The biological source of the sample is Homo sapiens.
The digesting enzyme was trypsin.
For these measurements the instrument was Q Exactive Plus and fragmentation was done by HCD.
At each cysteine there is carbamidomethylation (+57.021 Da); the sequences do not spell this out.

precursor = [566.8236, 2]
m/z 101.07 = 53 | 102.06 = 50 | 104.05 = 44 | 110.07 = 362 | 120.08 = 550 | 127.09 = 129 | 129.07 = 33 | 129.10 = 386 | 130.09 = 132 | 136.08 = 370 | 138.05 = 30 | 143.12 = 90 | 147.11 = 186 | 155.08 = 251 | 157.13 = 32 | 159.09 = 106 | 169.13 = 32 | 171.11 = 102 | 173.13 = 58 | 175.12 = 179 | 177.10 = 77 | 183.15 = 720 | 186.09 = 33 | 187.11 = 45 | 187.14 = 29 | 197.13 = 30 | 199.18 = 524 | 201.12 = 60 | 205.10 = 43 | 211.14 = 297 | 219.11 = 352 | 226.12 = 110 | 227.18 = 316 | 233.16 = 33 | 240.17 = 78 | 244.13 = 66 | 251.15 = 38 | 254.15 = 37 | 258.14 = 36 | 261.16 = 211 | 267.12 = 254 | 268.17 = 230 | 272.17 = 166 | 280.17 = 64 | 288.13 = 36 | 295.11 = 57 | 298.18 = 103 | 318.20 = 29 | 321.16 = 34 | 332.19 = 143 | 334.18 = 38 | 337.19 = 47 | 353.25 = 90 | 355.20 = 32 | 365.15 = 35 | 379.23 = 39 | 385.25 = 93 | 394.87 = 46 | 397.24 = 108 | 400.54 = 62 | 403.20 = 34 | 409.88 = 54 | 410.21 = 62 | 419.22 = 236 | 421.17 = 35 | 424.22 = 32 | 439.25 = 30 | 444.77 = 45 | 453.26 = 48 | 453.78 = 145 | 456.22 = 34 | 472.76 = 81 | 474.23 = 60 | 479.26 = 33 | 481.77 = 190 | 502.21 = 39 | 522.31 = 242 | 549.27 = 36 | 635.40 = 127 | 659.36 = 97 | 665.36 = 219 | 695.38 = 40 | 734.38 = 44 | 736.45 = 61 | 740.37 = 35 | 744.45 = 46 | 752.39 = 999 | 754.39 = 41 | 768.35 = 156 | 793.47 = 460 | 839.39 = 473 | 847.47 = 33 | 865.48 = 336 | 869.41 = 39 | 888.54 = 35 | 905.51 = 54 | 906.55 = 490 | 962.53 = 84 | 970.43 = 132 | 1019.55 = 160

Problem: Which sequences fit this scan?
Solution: LGPLSVFSANK
Confidence: 0.99

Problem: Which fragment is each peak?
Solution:
120.08: Imm-F
129.10: y1-H2O
130.09: y1-NH3
143.12: a2
147.11: y1
171.11: b2
240.17: a3
244.13: y2-NH3
261.16: y2
268.17: b3
280.17: internal-PLS-H2O
298.18: internal-PLS
332.19: y3
334.18: internal-SVF
355.20: internal-GPLS
419.22: y4
472.76: y9-H2O++
481.77: y9++
549.27: y5-NH3
665.36: y6
734.38: y7-H2O
752.39: y7
847.47: y8-H2O
865.48: y8
962.53: y9
1019.55: y10

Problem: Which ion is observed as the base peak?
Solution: That peak, m/z 752.39, is y7: the last 7 residues (SVFSANK), charge 1+.

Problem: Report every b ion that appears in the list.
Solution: b2 and b3.